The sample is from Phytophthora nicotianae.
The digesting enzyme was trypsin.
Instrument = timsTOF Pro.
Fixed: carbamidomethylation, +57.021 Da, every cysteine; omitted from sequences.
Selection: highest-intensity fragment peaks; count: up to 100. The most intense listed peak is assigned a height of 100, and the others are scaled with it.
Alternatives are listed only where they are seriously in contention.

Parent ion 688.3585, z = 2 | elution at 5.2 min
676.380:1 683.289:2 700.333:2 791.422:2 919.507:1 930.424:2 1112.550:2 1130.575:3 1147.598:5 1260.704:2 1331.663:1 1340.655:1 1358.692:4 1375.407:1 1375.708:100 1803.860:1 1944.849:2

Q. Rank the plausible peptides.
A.
1) DINNKDTEVTVK, probability 0.99

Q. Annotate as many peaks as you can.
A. 676.38 y(6); 683.29 b(6)-NH3; 700.33 b(6); 791.42 y(7); 919.51 y(8); 930.42 b(8); 1112.55 b(10)-H2O; 1130.58 y(10)-NH3; 1147.60 y(10); 1260.70 y(11)

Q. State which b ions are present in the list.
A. b6 and b8.

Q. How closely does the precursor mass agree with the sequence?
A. A theoretical m/z of 688.3568 puts the error at +2.5 ppm.

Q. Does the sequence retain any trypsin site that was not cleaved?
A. 1, namely after K5.

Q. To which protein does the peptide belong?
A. Sphingomyelin synthase-like domain-containing protein (L916_18620, W2I375), residues 267 to 278; it is shared, with other genes numbering 2.